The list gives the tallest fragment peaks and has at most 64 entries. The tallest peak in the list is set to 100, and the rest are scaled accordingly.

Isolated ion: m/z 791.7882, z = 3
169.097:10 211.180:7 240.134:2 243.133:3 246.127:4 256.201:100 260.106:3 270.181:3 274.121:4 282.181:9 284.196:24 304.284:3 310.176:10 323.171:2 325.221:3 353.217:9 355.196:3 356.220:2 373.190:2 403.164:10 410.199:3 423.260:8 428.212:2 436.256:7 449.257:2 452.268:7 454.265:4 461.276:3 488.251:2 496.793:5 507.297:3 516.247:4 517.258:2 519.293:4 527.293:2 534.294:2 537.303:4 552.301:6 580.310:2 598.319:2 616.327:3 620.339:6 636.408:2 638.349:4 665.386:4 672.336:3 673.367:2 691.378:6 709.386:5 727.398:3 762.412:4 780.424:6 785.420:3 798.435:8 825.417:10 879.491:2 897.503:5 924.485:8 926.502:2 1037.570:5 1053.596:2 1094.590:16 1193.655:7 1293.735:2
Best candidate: [Carbamidomethyl]-IIPAIATTTAAVVGLVC[Carbamidomethyl]LELYK 75%; else anything else 25%
Precursor neutral mass: 2372.343 Da
Fragment assignments: 169.097 -> internal PA | 243.133 -> internal LE | 246.127 -> internal C[Carbamidomethyl]L-CO | 256.201 -> a2 | 260.106 -> internal VC[Carbamidomethyl] | 270.181 -> internal AVV | 274.121 -> internal C[Carbamidomethyl]L | 282.181 -> internal IPA | 284.196 -> b2 | 310.176 -> y2 | 353.217 -> internal PAIA | 356.220 -> internal LEL | 373.190 -> internal LVC[Carbamidomethyl] | 403.164 -> internal C[Carbamidomethyl]LE | 423.260 -> y3 | 454.265 -> internal PAIAT | 516.247 -> internal C[Carbamidomethyl]LEL | 519.293 -> y8²⁺ | 534.294 -> y4-H2O | 552.301 -> y4 | 636.408 -> b6 | 638.349 -> y11-NH3²⁺ | 665.386 -> y5 | 709.386 -> y13-NH3²⁺ | 825.417 -> y6 | 924.485 -> y7 | 1037.570 -> y8 | 1094.590 -> y9 | 1193.655 -> y10

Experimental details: Runs compare knockout and wild-type samples across two acquisition batches. The later batch pairs liver and lung samples from individual knockout and wild-type animals; the earlier batch splits samples into H and L groups. Digest: trypsin. How were the ions fragmented? By HCD.